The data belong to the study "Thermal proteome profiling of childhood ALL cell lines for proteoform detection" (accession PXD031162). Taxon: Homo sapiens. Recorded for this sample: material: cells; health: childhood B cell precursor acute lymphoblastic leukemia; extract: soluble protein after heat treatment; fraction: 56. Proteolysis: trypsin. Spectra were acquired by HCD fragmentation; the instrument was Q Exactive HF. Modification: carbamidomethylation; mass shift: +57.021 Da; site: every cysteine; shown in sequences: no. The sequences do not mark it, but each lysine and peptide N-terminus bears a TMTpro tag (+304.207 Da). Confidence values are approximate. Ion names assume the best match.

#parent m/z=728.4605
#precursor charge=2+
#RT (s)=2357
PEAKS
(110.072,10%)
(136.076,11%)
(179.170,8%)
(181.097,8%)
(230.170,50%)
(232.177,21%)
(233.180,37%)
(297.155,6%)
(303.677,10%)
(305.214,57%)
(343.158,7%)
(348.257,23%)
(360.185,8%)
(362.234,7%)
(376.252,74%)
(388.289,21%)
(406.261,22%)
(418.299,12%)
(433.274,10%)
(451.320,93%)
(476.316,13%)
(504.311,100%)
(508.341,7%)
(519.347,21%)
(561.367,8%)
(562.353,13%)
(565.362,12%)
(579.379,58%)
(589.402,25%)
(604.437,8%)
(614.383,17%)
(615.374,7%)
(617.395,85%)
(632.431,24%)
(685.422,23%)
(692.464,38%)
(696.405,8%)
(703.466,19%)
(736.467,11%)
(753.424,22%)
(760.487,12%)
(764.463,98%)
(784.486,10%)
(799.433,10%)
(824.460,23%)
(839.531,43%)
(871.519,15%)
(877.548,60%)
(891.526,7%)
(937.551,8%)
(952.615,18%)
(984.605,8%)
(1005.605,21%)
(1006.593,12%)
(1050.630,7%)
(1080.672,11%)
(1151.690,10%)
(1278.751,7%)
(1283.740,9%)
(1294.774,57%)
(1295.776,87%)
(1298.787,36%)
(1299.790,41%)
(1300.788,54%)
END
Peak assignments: 305.21 is whole tag; 348.26 is a_1; 376.25 is b_1; 451.32 is y_1; 476.32 is a_2; 504.31 is b_2; 561.37 is y_2-H2O; 562.35 is y_2-NH3; 579.38 is y_2; 589.40 is a_3; 617.40 is b_3; 692.46 is y_3; 736.47 is a_4; 764.46 is b_4; 839.53 is y_4; 877.55 is b_5; 952.62 is y_5; 1005.61 is b_6; 1080.67 is y_6
Possible identities:
1. AQIFIQK (70%)
2. AQLFIQK (30%)
Leucine and isoleucine cannot be told apart here.